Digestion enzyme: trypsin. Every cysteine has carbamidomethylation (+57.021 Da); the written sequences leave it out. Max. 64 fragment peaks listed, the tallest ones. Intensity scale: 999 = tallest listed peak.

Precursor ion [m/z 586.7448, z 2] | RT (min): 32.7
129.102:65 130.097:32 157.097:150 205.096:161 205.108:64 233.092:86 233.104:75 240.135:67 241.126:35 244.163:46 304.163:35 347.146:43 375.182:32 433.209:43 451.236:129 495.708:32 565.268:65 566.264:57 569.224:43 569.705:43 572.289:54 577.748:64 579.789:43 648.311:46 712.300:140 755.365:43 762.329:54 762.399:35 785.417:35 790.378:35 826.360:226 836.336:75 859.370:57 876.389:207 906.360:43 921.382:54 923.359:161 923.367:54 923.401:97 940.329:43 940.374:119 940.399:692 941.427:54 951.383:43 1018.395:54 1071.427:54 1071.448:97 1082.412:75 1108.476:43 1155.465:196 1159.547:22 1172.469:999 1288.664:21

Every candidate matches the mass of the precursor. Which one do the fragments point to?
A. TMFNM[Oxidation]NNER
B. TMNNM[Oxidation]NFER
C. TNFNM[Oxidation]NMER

B. Matching b and y ions: 4 for A, 8 for B and 2 for C.

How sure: confident, 99%
Interpreted peaks: 233.092 b2, 304.163 y2, 451.236 y3, 565.268 y4, 577.748 precursor-H2O²⁺, 648.311 y5-CH4SO, 712.300 y5, 826.360 y6, 876.389 y7-CH4SO, 923.367 y7-NH3, 940.399 y7, 1071.427 y8